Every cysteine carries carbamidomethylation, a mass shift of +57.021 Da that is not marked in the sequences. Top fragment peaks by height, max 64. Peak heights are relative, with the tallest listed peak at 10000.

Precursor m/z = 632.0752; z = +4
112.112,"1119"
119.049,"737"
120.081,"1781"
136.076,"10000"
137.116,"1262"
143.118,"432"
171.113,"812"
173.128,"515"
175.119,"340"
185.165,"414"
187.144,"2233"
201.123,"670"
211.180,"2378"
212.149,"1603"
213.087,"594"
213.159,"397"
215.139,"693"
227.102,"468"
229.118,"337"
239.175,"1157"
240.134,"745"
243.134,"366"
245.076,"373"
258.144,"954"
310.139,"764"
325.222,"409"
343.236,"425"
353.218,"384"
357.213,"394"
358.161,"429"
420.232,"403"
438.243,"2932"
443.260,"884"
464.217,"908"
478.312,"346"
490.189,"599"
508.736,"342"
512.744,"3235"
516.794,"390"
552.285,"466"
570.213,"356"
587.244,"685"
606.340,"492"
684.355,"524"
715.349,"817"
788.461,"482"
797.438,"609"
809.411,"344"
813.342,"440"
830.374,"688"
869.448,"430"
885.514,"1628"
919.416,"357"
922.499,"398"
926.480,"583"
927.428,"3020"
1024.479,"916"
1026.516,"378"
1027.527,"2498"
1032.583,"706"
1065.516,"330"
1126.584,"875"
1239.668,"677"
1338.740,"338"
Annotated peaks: [(136.076, "immonium Y"), (512.744, "y9++"), (927.428, "y8"), (438.243, "y4"), (120.081, "immonium F"), (212.149, "y2"), (137.116, "y1-H2O"), (258.144, "b3"), (1024.479, "y9"), (464.217, "y8++"), (1126.584, "b10"), (715.349, "y6"), (171.113, "b2"), (310.139, "internal PPD"), (240.134, "b3-H2O"), (215.139, "internal EL-CO"), (830.374, "y7"), (587.244, "internal PPDYN"), (1239.668, "b11"), (201.123, "internal SL"), (490.189, "internal PDYN"), (213.087, "internal PD"), (173.128, "internal SL-CO"), (227.102, "internal PE"), (552.285, "y5"), (813.342, "y7-NH3"), (143.118, "a2"), (185.165, "internal LV-CO"), (420.232, "y4-H2O"), (213.159, "internal LV"), (357.213, "internal GSLV"), (353.218, "b4-H2O"), (245.076, "internal DE"), (243.134, "internal EL"), (478.312, "internal K(+8.01)ELV"), (1338.740, "b12")]
Proposed peptides:
1. LGSLVDEFK(+8.01)ELVYPPDYNPEGK(+8.01) 99%
Modifications: a heavy SILAC label on K9 and a heavy SILAC label on K22; Formula: C104[13C]12H173N21[15N]4O37; Calculated mass: 2524.2708 Da; Precursor error: +0.3 ppm; Bonds covered: 12 of 21; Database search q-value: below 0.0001; From protein: X-ray repair cross-complementing protein 6 (XRCC6, P12956); Residues: 518-539; Species: Homo sapiens; Observed mass: 2524.272 Da; Order taken from the database: L1-G2, L4-E10, P19-E20, G21-K22

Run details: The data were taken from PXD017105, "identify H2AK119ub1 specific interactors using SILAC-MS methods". Sample: Homo sapiens. Recorded for this sample: strain: HEK293T; material: nuclear extract pull-down; extract: mononucleosome pull-down, in-gel digest; bait: H2AK119ub1 mononucleosome and unmodified H2A mononucleosome mixed. Proteolytic enzyme: trypsin. Setup: Q Exactive, HCD.